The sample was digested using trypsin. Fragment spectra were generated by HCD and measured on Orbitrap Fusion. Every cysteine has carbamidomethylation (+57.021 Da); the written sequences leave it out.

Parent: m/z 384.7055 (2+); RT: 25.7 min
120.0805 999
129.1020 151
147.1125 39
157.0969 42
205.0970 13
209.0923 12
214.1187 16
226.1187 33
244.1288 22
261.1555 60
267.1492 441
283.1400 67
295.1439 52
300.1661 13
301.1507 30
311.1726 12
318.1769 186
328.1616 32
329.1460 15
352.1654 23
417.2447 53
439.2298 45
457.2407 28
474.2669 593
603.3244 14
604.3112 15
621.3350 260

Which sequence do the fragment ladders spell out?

Neutral mass 767.396 Da (precursor m/z 384.7055, 2+).

The y series is read from the C-terminus and starts from water plus a proton (19.018):
y1 147.1125: +128.0947 = K
y2 261.1555: +114.0430 = N
y3 318.1769: +57.0214 = G
y4 417.2447: +99.0678 = V
y5 474.2669: +57.0222 = G
y6 621.3350: +147.0681 = F
Gap from the last y ion to MH+: 147.07 = F

Here is the b series, read from the N-terminus and starting from a proton (1.007):
b2 295.1439: +294.1366 = a gap consistent with F + F
b3 352.1654: +57.0215 = G

FFGVGNK matches; calculated mass 767.397 Da.

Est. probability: 99%
Ions assigned: 147.11 -> y1 +K | 261.16 -> y2 +N | 318.18 -> y3 +G | 417.24 -> y4 +V | 474.27 -> y5 +G | 621.34 -> y6 +F | 311.17 -> y6(2+) | 295.14 -> b2 +FF | 352.17 -> b3 +G | 129.10 -> y1-H2O | 244.13 -> y2-NH3 | 300.17 -> y3-H2O | 301.15 -> y3-NH3 | 457.24 -> y5-NH3 | 604.31 -> y6-NH3 | 267.15 -> a2 | 157.10 -> internal-GV | 205.10 -> internal-FG | 214.12 -> internal-GVG | 328.16 -> internal-GVGN | 120.08 -> imm. F